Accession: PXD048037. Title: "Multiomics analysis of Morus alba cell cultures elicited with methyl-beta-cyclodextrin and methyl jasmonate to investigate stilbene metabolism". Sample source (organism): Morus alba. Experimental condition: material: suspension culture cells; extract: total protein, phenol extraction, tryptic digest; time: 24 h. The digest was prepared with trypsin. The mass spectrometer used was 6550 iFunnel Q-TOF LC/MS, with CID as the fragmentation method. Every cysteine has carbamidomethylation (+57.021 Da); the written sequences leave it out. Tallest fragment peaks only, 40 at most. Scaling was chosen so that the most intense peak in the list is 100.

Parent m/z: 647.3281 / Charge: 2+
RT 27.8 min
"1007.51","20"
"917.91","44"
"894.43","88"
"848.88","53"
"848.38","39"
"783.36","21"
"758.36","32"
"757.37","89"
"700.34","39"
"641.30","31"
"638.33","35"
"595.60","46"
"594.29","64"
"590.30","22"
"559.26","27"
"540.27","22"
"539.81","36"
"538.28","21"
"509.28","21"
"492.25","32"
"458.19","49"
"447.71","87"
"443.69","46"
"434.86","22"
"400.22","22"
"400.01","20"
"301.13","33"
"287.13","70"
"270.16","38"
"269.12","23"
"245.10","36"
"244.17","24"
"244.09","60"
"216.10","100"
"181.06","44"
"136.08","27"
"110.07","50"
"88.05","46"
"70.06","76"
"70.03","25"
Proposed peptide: NTALHYAAGYGR (fairly high)
Explained intensity: 42%; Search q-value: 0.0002; Source protein: Ankyrin repeat domain-containing protein 2 (L484_013768, W9QLS3); Position in protein: 373-384; Residues whose order the peaks leave open: A7-R12
Assignments: b2 216.10 | y7 757.37 | y8 894.43 | y8^2 447.71 | b3 287.13 | y6 594.29 | immonium H 110.07 | b6 700.34 | internal HY 301.13 | immonium Y 136.08 | b4 400.22 | y11^2 590.30 | y9 1007.51